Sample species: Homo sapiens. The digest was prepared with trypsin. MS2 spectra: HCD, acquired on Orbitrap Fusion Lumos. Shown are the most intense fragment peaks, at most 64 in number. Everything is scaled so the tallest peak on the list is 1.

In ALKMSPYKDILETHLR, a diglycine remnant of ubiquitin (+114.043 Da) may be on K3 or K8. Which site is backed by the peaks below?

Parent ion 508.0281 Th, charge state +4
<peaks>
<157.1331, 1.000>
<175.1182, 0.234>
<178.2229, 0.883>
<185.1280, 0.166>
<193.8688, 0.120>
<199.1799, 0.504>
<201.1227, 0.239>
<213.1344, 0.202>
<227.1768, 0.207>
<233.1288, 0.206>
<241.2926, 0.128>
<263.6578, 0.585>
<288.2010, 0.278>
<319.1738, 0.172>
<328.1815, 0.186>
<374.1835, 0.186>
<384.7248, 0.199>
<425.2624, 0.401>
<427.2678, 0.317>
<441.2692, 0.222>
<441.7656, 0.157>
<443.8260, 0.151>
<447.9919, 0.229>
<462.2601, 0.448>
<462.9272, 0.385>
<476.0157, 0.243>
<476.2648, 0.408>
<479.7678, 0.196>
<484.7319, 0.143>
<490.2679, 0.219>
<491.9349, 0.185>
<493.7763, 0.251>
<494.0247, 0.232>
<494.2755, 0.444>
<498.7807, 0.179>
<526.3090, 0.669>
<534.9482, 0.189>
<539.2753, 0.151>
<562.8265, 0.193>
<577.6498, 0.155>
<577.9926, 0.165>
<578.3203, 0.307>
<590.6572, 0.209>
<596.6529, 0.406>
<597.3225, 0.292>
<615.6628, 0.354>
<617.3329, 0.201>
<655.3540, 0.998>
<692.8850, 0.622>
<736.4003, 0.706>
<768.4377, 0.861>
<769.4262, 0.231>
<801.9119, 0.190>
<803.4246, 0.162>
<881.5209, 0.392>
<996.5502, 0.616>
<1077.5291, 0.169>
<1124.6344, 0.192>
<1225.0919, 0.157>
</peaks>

The site turns out to be K3: ALK(+114.04)MSPYKDILETHLR. The fragment evidence, y11^3 at 462.2601, y11^2 at 692.8850 and y12^2 at 736.4003, agrees with K3 but not with K8.

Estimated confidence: very strong, 99%
Explained peaks:
157.1331  a2
175.1182  y1
185.1280  b2
199.1799  internal-IL-CO
213.1344  y3^2
227.1768  internal-IL
263.6578  y4^2
288.2010  y2
319.1738  y5-H2O^2
328.1815  y5^2
374.1835  internal-K(+114.04)M
384.7248  y6^2
425.2624  y3
427.2678  b3
441.2692  y7^2
462.2601  y11^3
490.2679  y8-NH3^2
498.7807  y8^2
526.3090  y4
534.9482  y13^3
562.8265  y9^2
615.6628  y14^3
617.3329  internal-PYKDI
655.3540  y5
692.8850  y11^2
736.4003  y12^2
768.4377  y6
801.9119  y13^2
881.5209  y7
996.5502  y8
1124.6344  y9